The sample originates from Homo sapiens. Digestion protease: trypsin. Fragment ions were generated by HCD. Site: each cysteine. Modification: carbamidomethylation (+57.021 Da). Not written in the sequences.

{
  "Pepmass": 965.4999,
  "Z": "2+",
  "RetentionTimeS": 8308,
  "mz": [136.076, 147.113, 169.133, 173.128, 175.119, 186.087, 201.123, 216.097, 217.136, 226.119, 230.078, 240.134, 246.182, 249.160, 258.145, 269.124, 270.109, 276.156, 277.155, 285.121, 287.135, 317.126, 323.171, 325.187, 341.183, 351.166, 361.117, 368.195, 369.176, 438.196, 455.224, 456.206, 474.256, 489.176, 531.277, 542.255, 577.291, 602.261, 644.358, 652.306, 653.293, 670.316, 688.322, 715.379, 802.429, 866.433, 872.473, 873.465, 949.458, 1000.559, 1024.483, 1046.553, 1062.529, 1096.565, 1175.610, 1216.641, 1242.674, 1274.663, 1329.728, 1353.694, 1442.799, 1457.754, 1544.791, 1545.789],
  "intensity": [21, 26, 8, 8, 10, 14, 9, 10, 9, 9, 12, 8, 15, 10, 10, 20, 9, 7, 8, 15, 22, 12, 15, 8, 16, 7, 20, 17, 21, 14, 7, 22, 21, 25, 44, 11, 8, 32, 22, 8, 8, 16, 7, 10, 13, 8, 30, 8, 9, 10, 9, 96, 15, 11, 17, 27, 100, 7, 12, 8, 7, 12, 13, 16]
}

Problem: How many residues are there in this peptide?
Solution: Residue count: 19.

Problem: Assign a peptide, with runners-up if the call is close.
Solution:
#1 QGTVSSQPVPFSALGPTEK (high)

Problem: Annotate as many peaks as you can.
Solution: y1 = 147.113, internal TV-CO = 173.128, b2 = 186.087, internal TV = 201.123, internal SQ = 216.097, internal QP = 226.119, y2-H2O = 258.145, b3-H2O = 269.124, b3-NH3 = 270.109, y2 = 276.156, b3 = 287.135, internal QPV = 325.187, b4-H2O = 368.195, b4-NH3 = 369.176, b5-H2O = 455.224, b5-NH3 = 456.206, y4 = 474.256, y5 = 531.277, b6-H2O = 542.255, y6 = 644.358, b7-H2O = 670.316, b7 = 688.322, y8 = 802.429, b9-H2O = 866.433, y10 = 1046.553, y12 = 1242.674, y13-NH3 = 1353.694, y14 = 1457.754, y15 = 1544.791, y15 iso1 = 1545.789

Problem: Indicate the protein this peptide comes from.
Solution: Apoptosis-stimulating of p53 protein 1 (PPP1R13B, Q96KQ4), residues 421 to 439.

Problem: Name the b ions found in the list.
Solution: b2, b3 and b7.

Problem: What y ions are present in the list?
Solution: y1, y2, y4, y5, y6, y8, y10, y12, y14 and y15.

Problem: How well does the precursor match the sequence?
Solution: Against the calculated m/z of 965.4995, the error is +0.5 ppm.